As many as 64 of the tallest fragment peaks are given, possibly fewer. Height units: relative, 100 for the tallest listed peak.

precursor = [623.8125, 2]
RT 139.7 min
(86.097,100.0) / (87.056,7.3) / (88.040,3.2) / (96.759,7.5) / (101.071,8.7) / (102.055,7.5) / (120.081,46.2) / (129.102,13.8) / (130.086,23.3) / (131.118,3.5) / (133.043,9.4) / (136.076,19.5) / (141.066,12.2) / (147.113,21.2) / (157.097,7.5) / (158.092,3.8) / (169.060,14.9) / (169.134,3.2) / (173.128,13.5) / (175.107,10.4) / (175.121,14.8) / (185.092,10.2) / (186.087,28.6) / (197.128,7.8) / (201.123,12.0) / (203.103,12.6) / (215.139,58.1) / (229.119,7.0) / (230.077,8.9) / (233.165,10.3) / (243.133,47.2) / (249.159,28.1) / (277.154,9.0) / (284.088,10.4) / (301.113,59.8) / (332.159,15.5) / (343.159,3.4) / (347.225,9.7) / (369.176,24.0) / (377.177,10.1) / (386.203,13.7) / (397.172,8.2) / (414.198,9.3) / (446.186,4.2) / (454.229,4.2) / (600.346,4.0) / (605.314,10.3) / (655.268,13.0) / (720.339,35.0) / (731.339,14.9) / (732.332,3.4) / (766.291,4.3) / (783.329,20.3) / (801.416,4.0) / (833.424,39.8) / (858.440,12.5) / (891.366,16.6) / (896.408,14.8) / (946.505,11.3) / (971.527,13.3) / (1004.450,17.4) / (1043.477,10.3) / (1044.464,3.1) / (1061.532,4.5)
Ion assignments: 147.113 y1 +K | 347.225 y3 +SI | 605.314 y5 +EE | 720.339 y6 +D | 833.424 y7 +I | 946.505 y8 +L | 1061.532 y9 +D | 186.087 b2 +AN | 301.113 b3 +D | 414.198 b4 +L | 129.102 y1-H2O | 130.086 y1-NH3 | 169.060 b2-NH3 | 284.088 b3-NH3 | 397.172 b4-NH3 | 158.092 a2 | 386.203 a4 | 343.159 int(NDL) | 86.097 L/I immonium | 87.056 N immonium | 88.040 D immonium | 102.055 E immonium
Putative IDs:
- ANDLIDEESIK [high, 99%]
Chemical formula: C52H87N13O22; Calculated mass: 1245.6089 Da; Share of listed intensity explained: 43%; Bonds covered: 7 of 10; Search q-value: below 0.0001
Likely also present: TTFLQYDSDR (2+, m/z 623.29): 203.103 b2 | 377.177 y3 | 655.268 y5 | 783.329 y6 | 896.408 y7 | 1043.477 y8

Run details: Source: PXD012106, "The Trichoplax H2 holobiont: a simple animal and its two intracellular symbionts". The biological material was derived from Trichoplax sp. H2. The sample: material: whole animals. Peptides were produced with trypsin as the protease. Fragment spectra were generated by HCD and measured on Q Exactive.